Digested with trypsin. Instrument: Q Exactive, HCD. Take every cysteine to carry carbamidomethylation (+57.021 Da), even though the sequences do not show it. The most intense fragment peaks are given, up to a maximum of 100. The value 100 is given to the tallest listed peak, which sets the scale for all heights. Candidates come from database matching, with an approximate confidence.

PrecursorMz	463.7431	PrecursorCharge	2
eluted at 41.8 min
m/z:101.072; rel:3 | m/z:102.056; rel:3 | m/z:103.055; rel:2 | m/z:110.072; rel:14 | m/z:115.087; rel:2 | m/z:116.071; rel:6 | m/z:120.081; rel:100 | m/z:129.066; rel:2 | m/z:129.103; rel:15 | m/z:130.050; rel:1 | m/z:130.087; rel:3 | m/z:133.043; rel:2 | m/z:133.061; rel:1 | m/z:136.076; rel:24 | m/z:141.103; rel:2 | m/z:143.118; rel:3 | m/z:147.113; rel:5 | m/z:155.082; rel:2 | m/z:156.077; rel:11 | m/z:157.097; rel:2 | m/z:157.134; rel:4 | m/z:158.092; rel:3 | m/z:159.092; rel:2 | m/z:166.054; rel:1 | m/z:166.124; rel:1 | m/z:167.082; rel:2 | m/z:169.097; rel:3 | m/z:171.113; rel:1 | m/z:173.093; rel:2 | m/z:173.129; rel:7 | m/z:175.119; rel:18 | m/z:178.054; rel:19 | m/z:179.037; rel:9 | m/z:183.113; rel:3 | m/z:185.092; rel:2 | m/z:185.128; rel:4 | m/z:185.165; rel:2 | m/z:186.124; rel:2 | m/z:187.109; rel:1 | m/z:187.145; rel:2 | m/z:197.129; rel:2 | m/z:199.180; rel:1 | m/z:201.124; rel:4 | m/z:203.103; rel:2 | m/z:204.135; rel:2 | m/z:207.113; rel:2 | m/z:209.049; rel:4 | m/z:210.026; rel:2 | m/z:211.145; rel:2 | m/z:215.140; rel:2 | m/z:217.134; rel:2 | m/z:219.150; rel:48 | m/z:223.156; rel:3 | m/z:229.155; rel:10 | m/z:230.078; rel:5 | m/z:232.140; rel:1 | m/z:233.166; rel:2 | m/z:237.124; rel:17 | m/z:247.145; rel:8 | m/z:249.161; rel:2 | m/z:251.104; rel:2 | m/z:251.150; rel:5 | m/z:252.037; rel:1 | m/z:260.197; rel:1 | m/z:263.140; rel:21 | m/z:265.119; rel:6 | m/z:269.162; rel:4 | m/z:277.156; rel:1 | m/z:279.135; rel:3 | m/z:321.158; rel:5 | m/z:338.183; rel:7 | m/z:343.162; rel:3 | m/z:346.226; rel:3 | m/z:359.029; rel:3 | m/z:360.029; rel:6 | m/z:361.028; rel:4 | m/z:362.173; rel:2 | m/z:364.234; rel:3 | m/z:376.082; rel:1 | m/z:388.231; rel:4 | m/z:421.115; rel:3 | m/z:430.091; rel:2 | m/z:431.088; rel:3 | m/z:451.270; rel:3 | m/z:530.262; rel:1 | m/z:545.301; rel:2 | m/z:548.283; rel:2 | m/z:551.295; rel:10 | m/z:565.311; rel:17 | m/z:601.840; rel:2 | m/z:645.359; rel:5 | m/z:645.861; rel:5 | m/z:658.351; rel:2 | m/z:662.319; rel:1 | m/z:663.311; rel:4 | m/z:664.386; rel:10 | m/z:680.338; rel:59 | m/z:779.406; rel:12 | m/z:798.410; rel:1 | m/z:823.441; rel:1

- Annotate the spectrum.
  y1 +R 175.119, y2 +Y 338.183, y3 +I 451.270, y4 +N 565.311, y5 +D 680.338, y6 +V 779.406, b2 +FV 247.145, b3 +D 362.173, y1-NH3 158.092, y2-NH3 321.158, y4-NH3 548.283, y5-NH3 663.311, a2 219.150, internal DN 230.078, internal IY-CO 249.161, internal IY 277.156, internal DNI 343.162, immonium F 120.081, immonium Y 136.076

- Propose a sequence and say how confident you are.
  FVDNIYR (confident)

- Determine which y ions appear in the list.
  y1, y2, y3, y4, y5 and y6.

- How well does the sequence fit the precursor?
  The computed m/z is 463.7402; the error is therefore +6.3 ppm.

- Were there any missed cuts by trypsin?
  None were missed.

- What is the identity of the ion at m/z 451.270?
  Assignment for m/z 451.270: y3, i.e. the last 3 residues (IYR), charge 1+.